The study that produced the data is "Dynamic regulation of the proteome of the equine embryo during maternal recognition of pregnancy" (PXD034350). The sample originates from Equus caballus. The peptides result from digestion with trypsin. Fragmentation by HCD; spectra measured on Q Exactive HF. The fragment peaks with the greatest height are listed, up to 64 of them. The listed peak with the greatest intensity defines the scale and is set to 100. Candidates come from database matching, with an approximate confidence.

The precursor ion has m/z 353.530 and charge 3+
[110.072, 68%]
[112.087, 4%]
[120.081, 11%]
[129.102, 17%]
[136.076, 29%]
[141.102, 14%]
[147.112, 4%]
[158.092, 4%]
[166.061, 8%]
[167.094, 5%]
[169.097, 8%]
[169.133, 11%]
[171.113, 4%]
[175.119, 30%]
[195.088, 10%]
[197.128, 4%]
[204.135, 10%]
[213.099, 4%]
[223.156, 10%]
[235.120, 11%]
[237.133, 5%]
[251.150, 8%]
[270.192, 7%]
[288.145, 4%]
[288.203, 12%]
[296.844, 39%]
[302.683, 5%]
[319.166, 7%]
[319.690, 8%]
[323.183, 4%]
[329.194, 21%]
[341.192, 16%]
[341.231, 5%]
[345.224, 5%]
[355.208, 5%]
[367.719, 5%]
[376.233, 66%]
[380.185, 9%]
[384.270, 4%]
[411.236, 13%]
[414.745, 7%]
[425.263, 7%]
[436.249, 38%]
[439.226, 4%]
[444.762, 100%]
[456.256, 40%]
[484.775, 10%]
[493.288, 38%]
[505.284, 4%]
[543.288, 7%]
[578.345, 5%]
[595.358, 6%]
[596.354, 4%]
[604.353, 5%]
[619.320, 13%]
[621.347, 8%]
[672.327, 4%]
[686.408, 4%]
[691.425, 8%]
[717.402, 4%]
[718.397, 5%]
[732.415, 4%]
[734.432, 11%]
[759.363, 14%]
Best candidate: RLADYVHGK
Estimated probability: 99%
Other contenders: -
Modified residues: none
Calculated monoisotopic mass: 1057.5669 Da
Explained intensity: 26%
Cleavages seen: 7 of 8
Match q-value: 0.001
Protein: Alpha-galactosidase (GLA, A0A9L0SJG7)
Protein positions: 123-131
Taxon: Equus caballus
Neutral mass: 1057.568 Da
Order not fixed by the main ion series: R1-L2
Assigned peaks: imm. H = 110.072, b4 = 456.256, imm. Y = 136.076, y1-H2O = 129.102, y3 = 341.192, b5 = 619.320, y2 = 204.135, b2 = 270.192, b6 = 718.397, b3 = 341.231, y1 = 147.112, y3-H2O = 323.183, imm. R-NH3 = 112.087, b4-NH3 = 439.226